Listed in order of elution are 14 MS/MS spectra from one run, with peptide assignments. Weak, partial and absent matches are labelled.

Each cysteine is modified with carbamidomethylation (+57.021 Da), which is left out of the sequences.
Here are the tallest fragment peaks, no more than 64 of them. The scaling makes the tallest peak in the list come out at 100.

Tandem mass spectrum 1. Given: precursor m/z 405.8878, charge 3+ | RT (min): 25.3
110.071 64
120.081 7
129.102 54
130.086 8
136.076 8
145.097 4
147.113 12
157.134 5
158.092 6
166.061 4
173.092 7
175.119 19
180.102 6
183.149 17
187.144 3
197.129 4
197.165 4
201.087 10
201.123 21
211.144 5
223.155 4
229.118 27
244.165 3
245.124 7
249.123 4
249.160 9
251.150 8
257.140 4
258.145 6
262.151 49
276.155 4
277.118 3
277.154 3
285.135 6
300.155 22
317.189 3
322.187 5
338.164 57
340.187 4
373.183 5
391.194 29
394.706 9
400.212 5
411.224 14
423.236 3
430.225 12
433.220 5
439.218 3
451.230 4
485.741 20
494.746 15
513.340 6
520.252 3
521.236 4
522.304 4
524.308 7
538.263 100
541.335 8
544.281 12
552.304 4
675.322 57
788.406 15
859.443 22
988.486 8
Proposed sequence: KVEALHFESR (99%)
Peaks accounted for: imm. H = 110.071, imm. F = 120.081, y1-NH3 = 158.092, internal EA-CO = 173.092, y1 = 175.119, internal EA = 201.087, internal VE-CO = 201.123, b2-NH3 = 211.144, internal LH-CO = 223.155, internal VE = 229.118, y2-NH3 = 245.124, internal FE-CO = 249.123, internal LH = 251.150, internal HF-CO = 257.140, y2 = 262.151, internal FE = 277.118, internal HF = 285.135, internal VEA = 300.155, internal ALH = 322.187, y5++ = 338.164, b3-NH3 = 340.187, y3-H2O = 373.183, y3 = 391.194, y6++ = 394.706, precursor-NH3+++ = 400.212, b4-NH3 = 411.224, y7++ = 430.225, internal EALH = 451.230, y8-H2O++ = 485.741, y8++ = 494.746, a5 = 513.340, y4-H2O = 520.252, y4-NH3 = 521.236, b5-NH3 = 524.308, y4 = 538.263, b5 = 541.335, y9++ = 544.281, y5 = 675.322, y6 = 788.406, y7 = 859.443, y8 = 988.486

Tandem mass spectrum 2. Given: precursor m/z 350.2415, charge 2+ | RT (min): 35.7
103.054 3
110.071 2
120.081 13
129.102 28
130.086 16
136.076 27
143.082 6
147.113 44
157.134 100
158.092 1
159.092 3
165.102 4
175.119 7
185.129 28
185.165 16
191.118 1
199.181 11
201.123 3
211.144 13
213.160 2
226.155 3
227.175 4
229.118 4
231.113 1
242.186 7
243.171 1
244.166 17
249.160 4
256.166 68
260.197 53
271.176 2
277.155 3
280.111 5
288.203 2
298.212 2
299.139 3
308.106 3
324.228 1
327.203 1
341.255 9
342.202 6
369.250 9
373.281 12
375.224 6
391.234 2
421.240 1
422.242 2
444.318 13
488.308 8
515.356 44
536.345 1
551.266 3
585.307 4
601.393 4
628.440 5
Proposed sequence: ALAALIK (98%)
Peaks accounted for: y1-H2O = 129.102, y1-NH3 = 130.086, internal AA = 143.082, y1 = 147.113, a2 = 157.134, b2 = 185.129, internal LI-CO = 199.181, internal LI = 227.175, y2-H2O = 242.186, y2-NH3 = 243.171, b3 = 256.166, y2 = 260.197, internal ALI = 298.212, b4 = 327.203, internal LAAL = 369.250, y3 = 373.281, y4 = 444.318, y5 = 515.356, y6 = 628.440

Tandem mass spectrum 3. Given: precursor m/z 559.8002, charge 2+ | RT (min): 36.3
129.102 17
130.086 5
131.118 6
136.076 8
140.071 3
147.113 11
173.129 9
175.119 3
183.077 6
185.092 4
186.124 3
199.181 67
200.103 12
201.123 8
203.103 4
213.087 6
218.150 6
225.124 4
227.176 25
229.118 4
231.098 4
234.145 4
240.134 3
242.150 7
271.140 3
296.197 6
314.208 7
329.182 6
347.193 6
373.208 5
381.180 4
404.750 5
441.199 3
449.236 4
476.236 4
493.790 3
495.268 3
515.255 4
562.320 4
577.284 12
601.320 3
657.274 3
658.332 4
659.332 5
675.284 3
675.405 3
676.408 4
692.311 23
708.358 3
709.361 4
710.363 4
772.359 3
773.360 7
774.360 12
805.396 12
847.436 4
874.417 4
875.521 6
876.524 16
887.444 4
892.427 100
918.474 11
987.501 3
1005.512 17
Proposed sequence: IISHSSSM[Oxidation]LK (90%)
Peaks accounted for: y1-H2O = 129.102, y1-NH3 = 130.086, y1 = 147.113, internal IS-CO = 173.129, a2 = 199.181, internal IS = 201.123, b2 = 227.176, b3-H2O = 296.197, b3 = 314.208, y7 = 805.396, y8-H2O = 874.417, y8 = 892.427, y9-H2O = 987.501, y9 = 1005.512

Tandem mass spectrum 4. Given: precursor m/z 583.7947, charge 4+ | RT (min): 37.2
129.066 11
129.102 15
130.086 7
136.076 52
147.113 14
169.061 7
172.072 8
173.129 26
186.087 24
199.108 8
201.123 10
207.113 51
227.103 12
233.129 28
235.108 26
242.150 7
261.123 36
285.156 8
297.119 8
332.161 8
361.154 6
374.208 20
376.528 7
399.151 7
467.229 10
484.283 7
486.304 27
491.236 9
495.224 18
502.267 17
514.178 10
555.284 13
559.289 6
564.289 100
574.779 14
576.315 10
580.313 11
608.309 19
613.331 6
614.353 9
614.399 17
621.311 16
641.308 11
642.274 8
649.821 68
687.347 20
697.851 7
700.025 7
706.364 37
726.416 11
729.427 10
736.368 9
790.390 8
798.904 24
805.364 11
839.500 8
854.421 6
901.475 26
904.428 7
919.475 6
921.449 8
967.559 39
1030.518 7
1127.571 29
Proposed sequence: YAPYLQGQIGNPEGDDKPNKK (99%)
Peaks accounted for: y1-H2O = 129.102, y1-NH3 = 130.086, imm. Y = 136.076, y1 = 147.113, internal GN = 172.072, internal QG = 186.087, internal PE-CO = 199.108, a2 = 207.113, internal PE = 227.103, internal PY-CO = 233.129, b2 = 235.108, internal LQ = 242.150, internal PY = 261.123, internal IGN = 285.156, b3 = 332.161, internal PYL = 374.208, y10+++ = 376.528, internal PEGD = 399.151, a4 = 467.229, y4 = 486.304, b4 = 495.224, internal PYLQ = 502.267, internal PEGDD = 514.178, y10-H2O++ = 555.284, internal PYLQG = 559.289, y10++ = 564.289, a5 = 580.313, b5 = 608.309, y5 = 614.399, y11++ = 621.311, y12-NH3++ = 641.308, internal PEGDDK = 642.274, y12++ = 649.821, internal PYLQGQ = 687.347, y13-NH3++ = 697.851, y19+++ = 700.025, y13++ = 706.364, y6 = 729.427, b6 = 736.368, y15-NH3++ = 790.390, y15++ = 798.904, y16-NH3++ = 854.421, y8 = 901.475, b8-NH3 = 904.428, y17++ = 919.475, b8 = 921.449, y9 = 1030.518, y10 = 1127.571

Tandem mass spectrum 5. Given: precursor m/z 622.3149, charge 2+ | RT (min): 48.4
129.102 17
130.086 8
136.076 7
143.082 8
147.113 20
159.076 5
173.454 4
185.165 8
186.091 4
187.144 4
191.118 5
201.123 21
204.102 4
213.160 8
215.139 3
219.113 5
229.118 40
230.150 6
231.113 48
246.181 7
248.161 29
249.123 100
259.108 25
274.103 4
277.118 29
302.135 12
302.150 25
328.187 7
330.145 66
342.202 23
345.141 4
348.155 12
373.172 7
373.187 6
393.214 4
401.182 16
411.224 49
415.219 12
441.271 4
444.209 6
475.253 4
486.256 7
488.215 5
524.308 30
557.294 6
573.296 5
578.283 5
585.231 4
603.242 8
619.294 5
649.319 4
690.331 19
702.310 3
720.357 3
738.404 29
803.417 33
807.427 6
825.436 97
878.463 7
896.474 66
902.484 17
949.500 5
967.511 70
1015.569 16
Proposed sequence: EFAASDVLYTK (99%)
Peaks accounted for: y1-H2O = 129.102, y1-NH3 = 130.086, imm. Y = 136.076, internal AA = 143.082, y1 = 147.113, internal AS = 159.076, internal VL-CO = 185.165, internal FA-CO = 191.118, internal VL = 213.160, internal FA = 219.113, y2-H2O = 230.150, y2 = 248.161, a2 = 249.123, b2-H2O = 259.108, internal ASD = 274.103, b2 = 277.118, internal SDV = 302.135, internal DVL = 328.187, b3-H2O = 330.145, internal AASD = 345.141, b3 = 348.155, internal ASDV = 373.172, y3-H2O = 393.214, b4-H2O = 401.182, y3 = 411.224, internal SDVL = 415.219, y9-H2O++ = 475.253, b5-H2O = 488.215, y4 = 524.308, b6-H2O = 603.242, b7-H2O = 702.310, y6 = 738.404, y7-H2O = 807.427, y7 = 825.436, y8-H2O = 878.463, y8 = 896.474, y9-H2O = 949.500, y9 = 967.511
Probable co-eluting peptide: VELVIAEEDVK (2+), giving b2 = 229.118, y2 = 246.181, b3 = 342.202, b4 = 441.271, y5 = 619.294, y6 = 690.331, y7 = 803.417, y8 = 902.484, y9 = 1015.569

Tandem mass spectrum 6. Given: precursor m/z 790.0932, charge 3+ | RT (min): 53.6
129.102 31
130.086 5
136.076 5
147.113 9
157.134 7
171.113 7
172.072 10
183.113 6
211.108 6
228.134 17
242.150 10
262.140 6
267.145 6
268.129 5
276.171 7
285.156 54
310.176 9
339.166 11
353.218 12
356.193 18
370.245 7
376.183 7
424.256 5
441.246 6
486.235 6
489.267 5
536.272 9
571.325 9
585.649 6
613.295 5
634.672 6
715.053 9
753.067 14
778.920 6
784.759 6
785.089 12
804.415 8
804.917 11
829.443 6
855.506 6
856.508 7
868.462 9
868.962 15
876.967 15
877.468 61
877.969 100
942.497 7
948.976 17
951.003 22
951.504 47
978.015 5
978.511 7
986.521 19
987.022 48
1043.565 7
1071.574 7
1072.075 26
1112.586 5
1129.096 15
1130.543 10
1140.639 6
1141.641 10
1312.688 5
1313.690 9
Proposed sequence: INGLAFPTNKGDGLDRPILNDK (90%)
Peaks accounted for: y1-H2O = 129.102, y1-NH3 = 130.086, y1 = 147.113, b2-NH3 = 211.108, b2 = 228.134, y2 = 262.140, b3-H2O = 267.145, b3-NH3 = 268.129, b3 = 285.156, y3 = 376.183, y4 = 489.267, y7 = 855.506, y7 13C = 856.508, y16++ = 876.967, y10 = 1140.639, y12 = 1312.688

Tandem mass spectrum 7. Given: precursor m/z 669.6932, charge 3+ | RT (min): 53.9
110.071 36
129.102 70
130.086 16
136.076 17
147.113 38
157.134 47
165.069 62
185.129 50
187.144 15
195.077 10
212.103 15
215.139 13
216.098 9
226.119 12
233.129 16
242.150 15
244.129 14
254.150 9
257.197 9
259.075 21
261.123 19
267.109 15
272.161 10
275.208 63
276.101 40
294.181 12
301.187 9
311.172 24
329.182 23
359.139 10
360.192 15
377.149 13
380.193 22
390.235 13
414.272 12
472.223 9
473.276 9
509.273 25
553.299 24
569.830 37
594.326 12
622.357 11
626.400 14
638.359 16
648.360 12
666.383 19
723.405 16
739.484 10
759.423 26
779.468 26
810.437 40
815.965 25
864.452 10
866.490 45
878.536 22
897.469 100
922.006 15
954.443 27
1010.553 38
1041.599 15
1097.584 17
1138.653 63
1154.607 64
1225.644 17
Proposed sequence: M[Oxidation]QTILEHPYVLLYDKK (99%)
Peaks accounted for: imm. H = 110.071, y1-H2O = 129.102, y1-NH3 = 130.086, imm. Y = 136.076, y1 = 147.113, b2-CH4SO = 212.103, y2-H2O = 257.197, b2-NH3 = 259.075, y2 = 275.208, b2 = 276.101, b3-H2O = 359.139, internal PYV = 360.192, b3 = 377.149, internal LEH = 380.193, y3 = 390.235, b4-H2O = 472.223, internal PYVL = 473.276, y4 = 553.299, y9++ = 569.830, y10++ = 638.359, precursor-CH4SO+++ = 648.360, y5 = 666.383, y12++ = 759.423, y6 = 779.468, y13++ = 815.965, y14++ = 866.490, y7 = 878.536, y15-NH3++ = 922.006, y8 = 1041.599, y9 = 1138.653
Probable co-eluting peptide: LAGSLSSTLSQFK (2+), giving b2 = 185.129, b3 = 242.150, y2 = 294.181, b4 = 329.182, y4 = 509.273, y5 = 622.357, y6 = 723.405, y7 = 810.437, y8 = 897.469, y9 = 1010.553, y10 = 1097.584, y11 = 1154.607, y12 = 1225.644

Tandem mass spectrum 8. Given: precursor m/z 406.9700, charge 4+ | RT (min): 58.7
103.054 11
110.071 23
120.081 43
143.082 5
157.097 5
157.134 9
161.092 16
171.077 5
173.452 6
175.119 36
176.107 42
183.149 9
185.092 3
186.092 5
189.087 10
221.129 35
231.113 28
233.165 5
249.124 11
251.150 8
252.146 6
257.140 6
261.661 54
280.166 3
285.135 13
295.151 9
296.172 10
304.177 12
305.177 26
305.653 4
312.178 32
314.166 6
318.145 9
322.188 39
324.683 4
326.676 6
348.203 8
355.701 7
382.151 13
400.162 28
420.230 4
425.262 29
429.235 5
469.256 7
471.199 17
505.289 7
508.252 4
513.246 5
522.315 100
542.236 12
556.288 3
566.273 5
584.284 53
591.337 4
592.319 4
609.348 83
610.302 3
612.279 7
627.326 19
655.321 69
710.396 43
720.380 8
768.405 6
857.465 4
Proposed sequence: AIHFDAIFTSPLHR (99%)
Peaks accounted for: imm. H = 110.071, imm. F = 120.081, internal SP-CO = 157.097, a2 = 157.134, internal TS-CO = 161.092, internal TS-H2O = 171.077, y1 = 175.119, internal SP = 185.092, internal TS = 189.087, internal FT-CO = 221.129, internal FT-H2O = 231.113, internal FT = 249.124, internal IH = 251.150, internal HF-CO = 257.140, y4++ = 261.661, internal HF = 285.135, y2-NH3 = 295.151, y5-H2O++ = 296.172, b3-H2O = 304.177, y5++ = 305.177, y2 = 312.178, b3 = 322.188, y11++++ = 326.676, internal PLH = 348.203, y6++ = 355.701, internal HFD = 400.162, y7-H2O++ = 420.230, y3 = 425.262, y7++ = 429.235, b4 = 469.256, internal HFDA = 471.199, y4-NH3 = 505.289, internal IHFD = 513.246, y4 = 522.315, a5 = 556.288, b5-H2O = 566.273, b5 = 584.284, y5-H2O = 591.337, y5-NH3 = 592.319, y5 = 609.348, a6 = 627.326, b6 = 655.321, y6 = 710.396, b7 = 768.405, y7 = 857.465

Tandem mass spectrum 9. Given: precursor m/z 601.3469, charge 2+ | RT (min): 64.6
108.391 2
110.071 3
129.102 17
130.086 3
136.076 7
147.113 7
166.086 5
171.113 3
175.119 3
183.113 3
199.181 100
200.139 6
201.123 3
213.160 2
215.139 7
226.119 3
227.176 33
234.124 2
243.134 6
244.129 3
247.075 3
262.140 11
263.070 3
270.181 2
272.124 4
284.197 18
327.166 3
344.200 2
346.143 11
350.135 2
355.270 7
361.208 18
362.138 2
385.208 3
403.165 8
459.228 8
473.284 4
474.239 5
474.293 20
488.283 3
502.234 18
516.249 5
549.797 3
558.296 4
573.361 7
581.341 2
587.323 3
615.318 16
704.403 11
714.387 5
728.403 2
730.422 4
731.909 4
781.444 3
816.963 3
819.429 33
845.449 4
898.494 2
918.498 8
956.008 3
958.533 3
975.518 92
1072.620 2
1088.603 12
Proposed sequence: LLGVDMVIVDK (99%)
Peaks accounted for: y1-H2O = 129.102, y1-NH3 = 130.086, y1 = 147.113, internal LG = 171.113, a2 = 199.181, internal VI = 213.160, b2 = 227.176, y2-H2O = 244.129, internal DM = 247.075, y2 = 262.140, internal LGV = 270.181, internal GVD = 272.124, b3 = 284.197, internal MVI = 344.200, internal VDM = 346.143, y3 = 361.208, internal LGVD = 385.208, internal GVDM = 403.165, internal DMVI = 459.228, y4 = 474.293, y5 = 573.361, y6 = 704.403, b7 = 728.403, y7 = 819.429, y8 = 918.498, y9 = 975.518, y10 = 1088.603

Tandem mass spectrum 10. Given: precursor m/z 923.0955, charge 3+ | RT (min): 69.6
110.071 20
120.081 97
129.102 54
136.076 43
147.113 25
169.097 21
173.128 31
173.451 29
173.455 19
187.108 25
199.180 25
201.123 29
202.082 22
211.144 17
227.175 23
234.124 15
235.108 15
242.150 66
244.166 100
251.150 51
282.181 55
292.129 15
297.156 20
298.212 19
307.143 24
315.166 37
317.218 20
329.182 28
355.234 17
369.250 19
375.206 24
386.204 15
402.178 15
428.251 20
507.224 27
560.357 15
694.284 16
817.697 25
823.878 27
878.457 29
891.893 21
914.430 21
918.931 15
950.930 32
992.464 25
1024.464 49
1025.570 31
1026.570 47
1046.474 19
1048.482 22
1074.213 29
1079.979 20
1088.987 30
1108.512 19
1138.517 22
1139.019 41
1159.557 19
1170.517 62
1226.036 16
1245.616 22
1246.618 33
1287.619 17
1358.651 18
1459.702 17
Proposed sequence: VSIQYEFTHPFEQHLM[Oxidation]NM[Oxidation]QMPK (80%)
Peaks accounted for: imm. H = 110.071, imm. F = 120.081, y1-H2O = 129.102, imm. Y = 136.076, y1 = 147.113, b2-H2O = 169.097, b2 = 187.108, y2 = 244.166, b3-H2O = 282.181, internal SIQ = 329.182, y3 = 375.206, b4 = 428.251, y14-NH3++ = 891.893, y15-CH4SO++ = 918.931, y15++ = 950.930, y8 = 1024.464, y17-H2O++ = 1079.979, y17++ = 1088.987, y18-CH4SO++ = 1138.517, y18-CH4SO++ 13C = 1139.019, y18++ = 1170.517, y19-NH3++ = 1226.036

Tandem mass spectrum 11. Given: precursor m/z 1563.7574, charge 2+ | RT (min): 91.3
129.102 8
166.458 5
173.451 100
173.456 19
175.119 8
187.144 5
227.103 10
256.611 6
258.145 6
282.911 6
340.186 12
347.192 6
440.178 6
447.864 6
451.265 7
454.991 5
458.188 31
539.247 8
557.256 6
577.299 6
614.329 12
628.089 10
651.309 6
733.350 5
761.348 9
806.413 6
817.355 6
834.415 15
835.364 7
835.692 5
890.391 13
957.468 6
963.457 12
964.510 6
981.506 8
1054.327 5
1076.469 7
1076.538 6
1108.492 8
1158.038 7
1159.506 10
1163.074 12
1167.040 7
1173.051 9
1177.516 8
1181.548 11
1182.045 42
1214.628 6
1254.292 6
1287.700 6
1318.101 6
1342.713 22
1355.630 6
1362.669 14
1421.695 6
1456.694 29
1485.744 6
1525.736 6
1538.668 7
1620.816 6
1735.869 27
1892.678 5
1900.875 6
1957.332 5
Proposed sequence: TLPGSTDVGFEWTPIYSAQIEGYYLYR (90%)
Peaks accounted for: y1 = 175.119, a2 = 187.144, y3 = 451.265, internal PGSTD = 458.188, internal PGSTDV = 557.256, y4 = 614.329, y6 = 834.415, b10-H2O = 957.468, y7 = 963.457, y8 = 1076.538, y11 = 1362.669, y25++ = 1456.694, y12 = 1525.736, y13-H2O = 1620.816, y14 = 1735.869

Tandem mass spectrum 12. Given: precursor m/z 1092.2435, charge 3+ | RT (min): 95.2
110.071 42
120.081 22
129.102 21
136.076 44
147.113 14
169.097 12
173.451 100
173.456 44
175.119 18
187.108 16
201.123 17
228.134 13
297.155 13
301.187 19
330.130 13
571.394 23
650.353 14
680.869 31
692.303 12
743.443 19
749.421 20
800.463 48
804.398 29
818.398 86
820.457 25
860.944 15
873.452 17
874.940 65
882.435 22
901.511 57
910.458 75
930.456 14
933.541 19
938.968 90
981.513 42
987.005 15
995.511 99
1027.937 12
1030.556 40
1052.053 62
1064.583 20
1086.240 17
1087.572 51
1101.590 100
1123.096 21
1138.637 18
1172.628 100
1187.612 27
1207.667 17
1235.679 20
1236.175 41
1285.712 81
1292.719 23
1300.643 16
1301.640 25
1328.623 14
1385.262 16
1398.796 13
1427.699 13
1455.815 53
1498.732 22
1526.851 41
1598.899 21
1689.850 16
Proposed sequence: ASYGQNALGHSLEVAHLAGIIAAETGGDVLLAR (99%)
Peaks accounted for: imm. H = 110.071, imm. Y = 136.076, y1 = 175.119, internal SL = 201.123, y5 = 571.394, b7 = 692.303, y7 = 743.443, y8 = 800.463, b16++ = 818.398, b17++ = 874.940, y9 = 901.511, b18++ = 910.458, b19-NH3++ = 930.456, b19++ = 938.968, b20-NH3++ = 987.005, b20++ = 995.511, y10 = 1030.556, b21++ = 1052.053, precursor-H2O+++ = 1086.240, b22++ = 1087.572, y11 = 1101.590, b23++ = 1123.096, y23++ = 1138.637, y12 = 1172.628, b24++ = 1187.612, y25++ = 1235.679, y25++ 13C = 1236.175, y13 = 1285.712, b13 = 1328.623, y14 = 1398.796, b14 = 1427.699, y15 = 1455.815, b15 = 1498.732, y16 = 1526.851

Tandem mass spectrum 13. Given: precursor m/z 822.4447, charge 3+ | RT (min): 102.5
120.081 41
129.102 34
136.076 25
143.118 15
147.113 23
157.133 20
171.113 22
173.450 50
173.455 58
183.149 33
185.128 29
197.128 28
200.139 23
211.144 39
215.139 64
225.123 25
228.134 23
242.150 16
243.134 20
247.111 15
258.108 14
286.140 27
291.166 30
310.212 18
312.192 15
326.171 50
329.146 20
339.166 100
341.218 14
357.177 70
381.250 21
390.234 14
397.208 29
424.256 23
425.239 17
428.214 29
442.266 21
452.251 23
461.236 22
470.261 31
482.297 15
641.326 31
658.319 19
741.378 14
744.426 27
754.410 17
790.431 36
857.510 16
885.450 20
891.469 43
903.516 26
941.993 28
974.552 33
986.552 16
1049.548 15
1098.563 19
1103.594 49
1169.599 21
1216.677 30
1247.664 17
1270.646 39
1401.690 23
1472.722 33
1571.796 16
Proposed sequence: ELNLLTPIVAMTANVMIHDIEK (99%)
Peaks accounted for: y1-H2O = 129.102, y1 = 147.113, a2 = 215.139, b2-H2O = 225.123, b2 = 243.134, internal PIV = 310.212, internal LTP = 312.192, b3-H2O = 339.166, internal LNL = 341.218, b3 = 357.177, internal PIVA = 381.250, a4 = 442.266, b4-H2O = 452.251, b4 = 470.261, y5 = 641.326, y6 = 754.410, y7 = 885.450, y16++ = 891.469, y17++ = 941.993, y9 = 1098.563, y20-NH3++ = 1103.594, y10 = 1169.599, y11 = 1270.646, y12 = 1401.690, y13 = 1472.722, y14 = 1571.796

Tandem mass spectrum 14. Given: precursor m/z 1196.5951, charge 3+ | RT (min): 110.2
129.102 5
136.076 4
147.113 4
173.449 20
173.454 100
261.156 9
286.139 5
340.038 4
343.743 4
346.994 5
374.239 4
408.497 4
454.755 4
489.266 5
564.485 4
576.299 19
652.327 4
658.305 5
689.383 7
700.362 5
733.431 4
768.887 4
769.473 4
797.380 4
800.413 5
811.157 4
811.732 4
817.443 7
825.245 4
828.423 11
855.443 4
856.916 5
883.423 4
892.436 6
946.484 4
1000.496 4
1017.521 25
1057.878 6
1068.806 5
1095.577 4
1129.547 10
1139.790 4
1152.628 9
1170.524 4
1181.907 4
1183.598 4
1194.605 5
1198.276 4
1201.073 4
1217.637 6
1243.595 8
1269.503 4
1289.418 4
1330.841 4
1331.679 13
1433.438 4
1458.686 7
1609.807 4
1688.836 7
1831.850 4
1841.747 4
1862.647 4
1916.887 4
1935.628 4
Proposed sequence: DSLRDLQDSVNSQLGTAVDEINSIAEQISDINK (99%)
Peaks accounted for: y1-H2O = 129.102, y1 = 147.113, y2 = 261.156, internal AVD = 286.139, y3 = 374.239, y4 = 489.266, y5 = 576.299, y6 = 689.383, b6 = 700.362, y7-NH3 = 800.413, y7 = 817.443, b7 = 828.423, b16-NH3++ = 856.916, y8 = 946.484, y9-NH3 = 1000.496, y9 = 1017.521, b10 = 1129.547, y11 = 1217.637, b11 = 1243.595, y12 = 1331.679, b13 = 1458.686, y15 = 1688.836

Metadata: Species in the dataset: Sulfurospirillum multivorans and Sulfurospirillum cavolei NBRC 109482. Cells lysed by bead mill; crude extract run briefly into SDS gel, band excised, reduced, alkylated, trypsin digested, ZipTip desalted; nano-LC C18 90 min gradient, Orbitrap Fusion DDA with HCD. Recorded for this sample: material: cells; extract: crude extract, short SDS gel cleanup. For digestion, trypsin was used. Which instrument and fragmentation? Orbitrap Fusion and HCD.